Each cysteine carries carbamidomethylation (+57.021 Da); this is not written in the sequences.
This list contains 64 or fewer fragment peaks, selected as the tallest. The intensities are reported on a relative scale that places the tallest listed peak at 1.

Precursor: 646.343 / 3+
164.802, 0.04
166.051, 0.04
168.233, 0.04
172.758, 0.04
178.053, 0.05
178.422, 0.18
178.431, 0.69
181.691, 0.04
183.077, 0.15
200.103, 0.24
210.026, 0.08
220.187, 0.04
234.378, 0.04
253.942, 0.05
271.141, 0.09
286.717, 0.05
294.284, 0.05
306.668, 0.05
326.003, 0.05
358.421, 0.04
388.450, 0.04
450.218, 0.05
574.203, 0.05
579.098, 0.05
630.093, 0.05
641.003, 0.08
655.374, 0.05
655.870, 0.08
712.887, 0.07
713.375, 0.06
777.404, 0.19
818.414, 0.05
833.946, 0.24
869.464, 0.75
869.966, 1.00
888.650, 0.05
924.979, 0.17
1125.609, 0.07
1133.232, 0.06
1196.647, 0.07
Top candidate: AQALEDLAGFKELFQTR
Match confidence: probable, 90%
PTMs: none | Chemical formula: C87H137N23O27 | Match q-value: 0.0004 | Taxon: Homo sapiens
Matched peaks:
b2-NH3	183.077
b2	200.103
b3	271.141
y11++	655.374
y12++	712.887
y13++	777.404
y14++	833.946
y15++	869.464
y15++ isotope	869.966
y16-NH3++	924.979
y9	1125.609
y10	1196.647

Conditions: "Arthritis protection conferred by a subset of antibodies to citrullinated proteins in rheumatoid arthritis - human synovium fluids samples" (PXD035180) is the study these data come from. Sample origin: Homo sapiens. The sample: material: synovial fluid, immunoprecipitated; clinical group: rheumatoid arthritis. The protein sample was treated with trypsin for digestion. Instrument: Orbitrap Fusion Lumos (fragmentation by HCD).